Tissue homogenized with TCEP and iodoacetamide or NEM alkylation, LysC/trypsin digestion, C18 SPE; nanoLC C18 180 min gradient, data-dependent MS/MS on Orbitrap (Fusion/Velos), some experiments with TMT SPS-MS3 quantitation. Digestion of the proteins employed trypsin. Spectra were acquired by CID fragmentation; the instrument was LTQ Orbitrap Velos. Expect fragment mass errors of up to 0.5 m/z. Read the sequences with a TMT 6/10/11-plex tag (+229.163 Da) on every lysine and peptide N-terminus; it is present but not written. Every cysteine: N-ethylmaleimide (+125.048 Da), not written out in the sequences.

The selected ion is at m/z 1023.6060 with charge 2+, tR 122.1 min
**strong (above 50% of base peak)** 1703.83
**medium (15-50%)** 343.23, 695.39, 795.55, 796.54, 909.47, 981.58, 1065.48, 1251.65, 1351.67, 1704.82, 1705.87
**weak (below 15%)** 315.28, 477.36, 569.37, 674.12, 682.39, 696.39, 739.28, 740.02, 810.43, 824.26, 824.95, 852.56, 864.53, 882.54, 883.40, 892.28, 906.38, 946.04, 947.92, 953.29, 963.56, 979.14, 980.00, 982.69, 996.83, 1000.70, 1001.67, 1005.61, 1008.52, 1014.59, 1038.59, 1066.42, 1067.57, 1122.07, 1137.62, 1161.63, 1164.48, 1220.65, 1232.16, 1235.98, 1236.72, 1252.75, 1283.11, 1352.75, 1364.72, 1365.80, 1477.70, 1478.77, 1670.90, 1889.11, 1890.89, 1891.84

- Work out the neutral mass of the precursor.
  It comes to 2045.197 Da, via (m/z − 1.00728) × 2.

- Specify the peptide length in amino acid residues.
  Its length is 15 residues.

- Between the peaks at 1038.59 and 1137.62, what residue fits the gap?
  The distance between the peaks is 99.03, which fits the residue mass of valine (V), 99.07.

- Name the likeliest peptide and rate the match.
  - IPELLSVGVVDSMTK: 0.99

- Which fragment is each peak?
  1703.83: y14; 1065.48: y8; 695.39: y4; 1251.65: y10; 1704.82: y14 isotope; 1351.67: b11; 795.55: b5; 343.23: b1; 909.47: y6; 981.58: b7; 1014.59: precursor-H2O++; 1164.48: y9; 682.39: b4; 1477.70: y12; 1364.72: y11; 1137.62: b9; 852.56: y14++; 882.54: b6; 1066.42: y8 isotope; 963.56: b7-H2O; 810.43: y5; 569.37: b3; 1352.75: b11 isotope; 982.69: b7 isotope; 1252.75: y10 isotope; 696.39: y4 isotope; 1038.59: b8; 1008.52: y7; 1478.77: y12 isotope; 1365.80: y11 isotope; 315.28: a1; 477.36: y2; 1236.72: b10; 1670.90: b14; 864.53: b6-H2O; 883.40: b6 isotope